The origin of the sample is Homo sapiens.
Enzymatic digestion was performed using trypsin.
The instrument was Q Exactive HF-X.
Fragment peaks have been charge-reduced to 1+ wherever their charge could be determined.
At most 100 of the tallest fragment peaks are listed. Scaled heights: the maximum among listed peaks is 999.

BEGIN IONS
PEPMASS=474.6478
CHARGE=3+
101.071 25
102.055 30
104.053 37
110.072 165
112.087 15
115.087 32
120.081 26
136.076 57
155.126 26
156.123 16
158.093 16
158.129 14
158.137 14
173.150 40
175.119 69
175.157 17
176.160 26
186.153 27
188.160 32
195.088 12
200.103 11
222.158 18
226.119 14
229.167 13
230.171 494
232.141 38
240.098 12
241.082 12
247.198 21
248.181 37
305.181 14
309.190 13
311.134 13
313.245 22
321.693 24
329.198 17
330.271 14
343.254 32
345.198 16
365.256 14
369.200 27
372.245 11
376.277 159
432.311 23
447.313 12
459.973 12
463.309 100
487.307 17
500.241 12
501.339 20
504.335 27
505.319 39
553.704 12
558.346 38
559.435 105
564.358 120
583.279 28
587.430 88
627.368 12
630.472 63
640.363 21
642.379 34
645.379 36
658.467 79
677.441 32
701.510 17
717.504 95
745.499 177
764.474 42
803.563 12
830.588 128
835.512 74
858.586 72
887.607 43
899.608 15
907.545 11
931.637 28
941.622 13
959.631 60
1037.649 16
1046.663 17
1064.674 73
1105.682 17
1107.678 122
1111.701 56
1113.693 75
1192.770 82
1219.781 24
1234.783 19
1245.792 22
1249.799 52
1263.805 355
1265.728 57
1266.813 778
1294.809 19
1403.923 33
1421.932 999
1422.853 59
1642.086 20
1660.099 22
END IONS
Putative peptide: [TMT6plex]-K[TMT6plex]ASITSK[TMT6plex] (uncertain); [TMT6plex]-K[TMT6plex]ASLTSK[TMT6plex] (uncertain)
I/L variants: identical fragment masses.
Neutral mass: 1420.922 Da
Marked peaks for the leading candidate: 1421.932 -> precursor, 230.171 -> whole tag, 745.499 -> b3, 376.277 -> y1, 830.588 -> a4, 564.358 -> y3, 559.435 -> a1, 463.309 -> y2, 717.504 -> a3, 587.430 -> b1, 658.467 -> b2, 835.512 -> y6, 858.586 -> b4, 630.472 -> a2, 959.631 -> b5, 764.474 -> y5, 677.441 -> y4, 931.637 -> a5, 1046.663 -> b6, 941.622 -> b5-18